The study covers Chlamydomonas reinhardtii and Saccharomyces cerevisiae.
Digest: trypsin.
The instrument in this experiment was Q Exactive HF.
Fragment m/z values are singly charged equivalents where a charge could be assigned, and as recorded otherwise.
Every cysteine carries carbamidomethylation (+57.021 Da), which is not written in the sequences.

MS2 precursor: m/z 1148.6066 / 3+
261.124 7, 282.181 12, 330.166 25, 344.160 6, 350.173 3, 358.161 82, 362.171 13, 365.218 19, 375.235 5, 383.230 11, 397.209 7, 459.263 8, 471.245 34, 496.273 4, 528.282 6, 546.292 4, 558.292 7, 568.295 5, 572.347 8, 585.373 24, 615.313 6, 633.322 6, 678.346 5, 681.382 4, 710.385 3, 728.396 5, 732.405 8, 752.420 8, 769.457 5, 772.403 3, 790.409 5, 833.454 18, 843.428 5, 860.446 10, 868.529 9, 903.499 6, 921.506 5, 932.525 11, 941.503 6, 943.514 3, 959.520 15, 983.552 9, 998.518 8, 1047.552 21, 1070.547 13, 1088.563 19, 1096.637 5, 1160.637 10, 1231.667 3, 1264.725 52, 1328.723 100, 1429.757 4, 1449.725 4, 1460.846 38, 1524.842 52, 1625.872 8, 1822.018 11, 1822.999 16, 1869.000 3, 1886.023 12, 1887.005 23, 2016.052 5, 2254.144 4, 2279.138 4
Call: [Acetyl]-SDLLPLATYSLNVEPYTPVPAIDVTM[Oxidation]PITVR - near certain
Mods: acetylation on the N-terminus and oxidation on M26
Formula: C157H251N35O49S
Precursor error: +1.0 ppm
Bond coverage: 17 of 30
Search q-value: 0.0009
Protein's organism: Saccharomyces cerevisiae
Neutral mass: 3442.798 Da
Labelled peaks:
- 1328.72: y12
- 358.16: b3
- 1524.84: y14
- 1264.73: y12-CH4SO
- 1460.85: y14-CH4SO
- 471.25: b4
- 330.17: a3
- 585.37: y5
- 1047.55: y9
- 365.22: PVPA internal
- 833.45: y7
- 362.17: PYT internal
- 282.18: PLA internal
- 1886.02: y17
- 932.53: y8
- 383.23: PLAT internal
- 1822.02: y17-CH4SO
- 1160.64: y10
- 983.55: y9-CH4SO
- 868.53: y8-CH4SO
- 752.42: b7
- 998.52: b9-H2O
- 732.41: y6
- 397.21: PAID internal
- 261.12: PY internal
- 558.29: PYTPV internal
- 344.16: PYT-H2O internal
- 633.32: PLATYS internal
- 375.24: y3
- 568.30: b5
- 769.46: y7-CH4SO
- 1096.64: y10-CH4SO
- 1429.76: b13
- 681.38: b6
- 496.27: PAIDV internal
- 546.29: PLATY internal
- 943.51: y17++
- 1231.67: y11
- 1869.00: y17-NH3